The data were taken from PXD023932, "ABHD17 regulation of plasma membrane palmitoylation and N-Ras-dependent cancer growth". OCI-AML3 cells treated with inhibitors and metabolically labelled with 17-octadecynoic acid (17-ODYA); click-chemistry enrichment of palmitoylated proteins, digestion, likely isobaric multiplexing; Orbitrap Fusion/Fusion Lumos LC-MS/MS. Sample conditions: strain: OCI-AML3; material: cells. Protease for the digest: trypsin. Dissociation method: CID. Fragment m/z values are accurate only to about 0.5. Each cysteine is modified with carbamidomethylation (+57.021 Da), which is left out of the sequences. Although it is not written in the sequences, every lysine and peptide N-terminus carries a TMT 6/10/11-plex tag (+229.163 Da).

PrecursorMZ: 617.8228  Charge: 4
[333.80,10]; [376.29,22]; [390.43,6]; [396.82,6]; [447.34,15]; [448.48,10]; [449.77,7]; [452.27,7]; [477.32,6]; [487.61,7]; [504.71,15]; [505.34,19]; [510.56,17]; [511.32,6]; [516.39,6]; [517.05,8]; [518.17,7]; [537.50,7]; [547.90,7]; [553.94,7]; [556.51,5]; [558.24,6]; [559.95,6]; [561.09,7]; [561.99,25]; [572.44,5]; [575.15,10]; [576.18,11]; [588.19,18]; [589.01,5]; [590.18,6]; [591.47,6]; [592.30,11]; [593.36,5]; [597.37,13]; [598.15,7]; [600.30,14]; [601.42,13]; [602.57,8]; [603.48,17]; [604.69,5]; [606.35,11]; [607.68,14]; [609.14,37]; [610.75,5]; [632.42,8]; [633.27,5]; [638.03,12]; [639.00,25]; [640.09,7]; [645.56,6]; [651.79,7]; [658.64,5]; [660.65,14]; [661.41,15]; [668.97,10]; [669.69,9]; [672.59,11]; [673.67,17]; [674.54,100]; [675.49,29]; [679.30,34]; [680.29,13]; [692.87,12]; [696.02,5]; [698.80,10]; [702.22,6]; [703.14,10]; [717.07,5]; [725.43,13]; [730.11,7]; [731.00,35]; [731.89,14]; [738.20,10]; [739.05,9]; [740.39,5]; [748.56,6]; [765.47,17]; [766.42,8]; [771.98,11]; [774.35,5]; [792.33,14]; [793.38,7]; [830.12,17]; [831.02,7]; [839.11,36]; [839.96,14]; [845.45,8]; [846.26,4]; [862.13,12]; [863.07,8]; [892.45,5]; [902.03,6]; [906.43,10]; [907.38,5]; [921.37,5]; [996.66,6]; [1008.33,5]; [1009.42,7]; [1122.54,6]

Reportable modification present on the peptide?
No, there is none to report.

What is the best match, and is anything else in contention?
- AVEHLDDLPGALSELSDLHAH [0.99]

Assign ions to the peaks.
{"b4++": 333.80, "y4": 477.32, "y5": 592.30, "y5 iso1": 593.36, "b10++": 639.00, "b11++": 674.54, "y6": 679.30, "y6 iso1": 680.29, "y7": 792.33, "y7 iso1": 793.38, "b14-H2O++": 830.12, "b14++": 839.11, "y16++": 845.45, "y17++": 902.03, "y8": 921.37, "b17++": 996.66, "y9": 1008.33, "b7": 1009.42, "b8": 1122.54}

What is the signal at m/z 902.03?
The ion at m/z 902.03 is y17++, corresponding to the last 17 residues (LDDLPGALSELSDLHAH), charge 2+.

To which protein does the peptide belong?
Hemoglobin subunit alpha (HBA, P01966, Bos taurus), residues 70 to 90.

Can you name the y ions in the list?
y4, y5, y6, y7, y8, y9, y16 and y17.